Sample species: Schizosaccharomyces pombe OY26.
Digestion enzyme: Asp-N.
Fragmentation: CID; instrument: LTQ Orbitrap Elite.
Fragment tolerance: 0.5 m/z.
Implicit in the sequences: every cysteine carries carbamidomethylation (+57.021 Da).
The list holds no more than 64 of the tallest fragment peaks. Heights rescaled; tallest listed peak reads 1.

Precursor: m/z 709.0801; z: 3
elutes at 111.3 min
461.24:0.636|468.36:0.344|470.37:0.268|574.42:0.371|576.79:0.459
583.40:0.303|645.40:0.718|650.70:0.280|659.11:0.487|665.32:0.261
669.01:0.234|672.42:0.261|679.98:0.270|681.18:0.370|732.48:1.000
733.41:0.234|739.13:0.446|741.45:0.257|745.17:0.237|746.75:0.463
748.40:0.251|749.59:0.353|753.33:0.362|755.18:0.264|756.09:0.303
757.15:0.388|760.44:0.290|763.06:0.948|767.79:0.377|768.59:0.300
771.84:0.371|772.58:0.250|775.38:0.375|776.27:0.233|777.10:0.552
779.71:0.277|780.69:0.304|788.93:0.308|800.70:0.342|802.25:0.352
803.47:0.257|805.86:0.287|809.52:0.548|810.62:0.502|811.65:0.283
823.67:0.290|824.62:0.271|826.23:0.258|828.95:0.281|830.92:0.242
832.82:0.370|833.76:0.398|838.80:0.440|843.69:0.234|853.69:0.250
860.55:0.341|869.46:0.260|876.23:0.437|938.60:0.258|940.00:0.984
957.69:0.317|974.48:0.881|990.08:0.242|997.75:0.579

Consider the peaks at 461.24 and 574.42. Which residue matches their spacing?
A gap of 113.18 fits leucine or isoleucine (L/I), residue mass 113.08.

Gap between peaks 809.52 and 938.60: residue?
For a gap of 129.08, the match is glutamate (E), with residue mass 129.04.

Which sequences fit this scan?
{"DIKILLLENVNQSALSNLK": "99%"}

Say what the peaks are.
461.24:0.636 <y4>|468.36:0.344 <n/a>|470.37:0.268 <b4>|574.42:0.371 <y5>|576.79:0.459 <n/a>
583.40:0.303 <b5>|645.40:0.718 <y6>|650.70:0.280 <n/a>|659.11:0.487 <y12^2>|665.32:0.261 <n/a>
669.01:0.234 <n/a>|672.42:0.261 <n/a>|679.98:0.270 <n/a>|681.18:0.370 <n/a>|732.48:1.000 <y7>
733.41:0.234 <y7 13C>|739.13:0.446 <n/a>|741.45:0.257 <n/a>|745.17:0.237 <n/a>|746.75:0.463 <n/a>
748.40:0.251 <n/a>|749.59:0.353 <n/a>|753.33:0.362 <n/a>|755.18:0.264 <n/a>|756.09:0.303 <n/a>
757.15:0.388 <n/a>|760.44:0.290 <n/a>|763.06:0.948 <n/a>|767.79:0.377 <n/a>|768.59:0.300 <n/a>
771.84:0.371 <y14^2>|772.58:0.250 <n/a>|775.38:0.375 <n/a>|776.27:0.233 <n/a>|777.10:0.552 <n/a>
779.71:0.277 <n/a>|780.69:0.304 <n/a>|788.93:0.308 <n/a>|800.70:0.342 <n/a>|802.25:0.352 <n/a>
803.47:0.257 <n/a>|805.86:0.287 <n/a>|809.52:0.548 <b7>|810.62:0.502 <n/a>|811.65:0.283 <n/a>
823.67:0.290 <n/a>|824.62:0.271 <n/a>|826.23:0.258 <n/a>|828.95:0.281 <y15^2>|830.92:0.242 <n/a>
832.82:0.370 <n/a>|833.76:0.398 <n/a>|838.80:0.440 <n/a>|843.69:0.234 <n/a>|853.69:0.250 <n/a>
860.55:0.341 <y8>|869.46:0.260 <n/a>|876.23:0.437 <n/a>|938.60:0.258 <b8>|940.00:0.984 <n/a>
957.69:0.317 <n/a>|974.48:0.881 <y9>|990.08:0.242 <b18^2>|997.75:0.579 <n/a>

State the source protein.
Putative D-3-phosphoglycerate dehydrogenase (SPCC364.07, P87228), residues 55 to 73.

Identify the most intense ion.
m/z 732.48 corresponds to y7, i.e. the last 7 residues (SALSNLK), charge 1+.

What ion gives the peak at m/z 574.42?
m/z 574.42 is identified as y5, representing the last 5 residues (LSNLK), charge 1+.

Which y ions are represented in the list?
y4, y5, y6, y7, y8, y9, y12, y14 and y15.